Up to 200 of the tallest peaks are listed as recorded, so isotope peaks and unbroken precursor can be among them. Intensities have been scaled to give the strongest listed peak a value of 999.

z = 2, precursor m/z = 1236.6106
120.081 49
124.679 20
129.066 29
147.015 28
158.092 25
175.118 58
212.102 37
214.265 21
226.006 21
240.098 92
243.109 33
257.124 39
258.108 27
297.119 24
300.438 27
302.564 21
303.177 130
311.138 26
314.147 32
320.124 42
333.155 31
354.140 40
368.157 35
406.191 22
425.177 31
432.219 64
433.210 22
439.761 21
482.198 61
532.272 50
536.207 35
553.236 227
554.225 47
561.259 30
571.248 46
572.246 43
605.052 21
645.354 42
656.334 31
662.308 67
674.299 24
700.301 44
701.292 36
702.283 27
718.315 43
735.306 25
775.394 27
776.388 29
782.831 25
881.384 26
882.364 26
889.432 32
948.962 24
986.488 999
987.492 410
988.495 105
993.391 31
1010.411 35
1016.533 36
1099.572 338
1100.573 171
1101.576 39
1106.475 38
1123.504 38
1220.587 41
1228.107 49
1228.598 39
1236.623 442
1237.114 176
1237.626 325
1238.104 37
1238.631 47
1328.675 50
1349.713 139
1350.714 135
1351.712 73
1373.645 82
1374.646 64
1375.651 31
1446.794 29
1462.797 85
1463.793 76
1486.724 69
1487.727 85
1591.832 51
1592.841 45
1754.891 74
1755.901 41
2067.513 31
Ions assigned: immonium F = 120.08 | y(1)-NH3 = 158.09 | y(1) = 175.12 | internal-PN = 212.10 | b(2)-H2O = 240.10 | internal-QN = 243.11 | internal-QQ = 257.12 | b(2) = 258.11 | y(2) = 303.18 | internal-FY = 311.14 | internal-QNA = 314.15 | internal-NAF = 333.16 | b(3)-H2O = 368.16 | y(3) = 432.22 | b(4)-H2O = 482.20 | b(5)-H2O = 553.24 | b(5)-NH3 = 554.23 | y(4) = 561.26 | b(5) = 571.25 | y(5) = 662.31 | b(6)-H2O = 700.30 | b(6)-NH3 = 701.29 | b(6) = 718.32 | y(6) = 775.39 | b(7) = 881.38 | y(7) = 889.43 | y(8) = 986.49 | y(8) isotope = 987.49 | y(8) 2nd isotope = 988.50 | b(8)-NH3 = 993.39 | b(8) = 1010.41 | y(9) = 1099.57 | y(9) isotope = 1100.57 | y(9) 2nd isotope = 1101.58 | b(9)-NH3 = 1106.48 | b(9) = 1123.50 | precursor-NH3 2+ = 1228.11 | y(11) = 1349.71 | y(11) isotope = 1350.71 | y(11) 2nd isotope = 1351.71 | b(11) = 1373.65 | b(11) isotope = 1374.65 | b(11) 2nd isotope = 1375.65 | y(12) = 1462.80 | y(12) isotope = 1463.79 | b(12) = 1486.72 | b(12) isotope = 1487.73 | y(13) = 1591.83 | y(13) isotope = 1592.84 | y(14) = 1754.89 | y(14) isotope = 1755.90
Top hit: EQQNAFYEILHLPNLTEEQR, near certain, 99%
Mods: none | Chemical formula: C109H166N30O36 | Monoisotopic mass: 2471.2081 Da | Share of listed intensity explained: 70% | Backbone bonds with an ion: 15 of 19 | From protein: Immunoglobulin G-binding protein A (spa, P38507) | Location: 277-296 | Observed mass: 2471.207 Da

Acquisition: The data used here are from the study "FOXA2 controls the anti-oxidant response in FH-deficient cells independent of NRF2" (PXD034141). Organism(s): Mus musculus. Recorded for this sample: strain: Fh1-/- clone 1 cell line; material: cells; genotype: Fh1 knockout; time: 48 hours culture; extract: RIME immunoprecipitation, on-bead tryptic digest. Protein cleavage by trypsin. Measured on Q Exactive HF (HCD).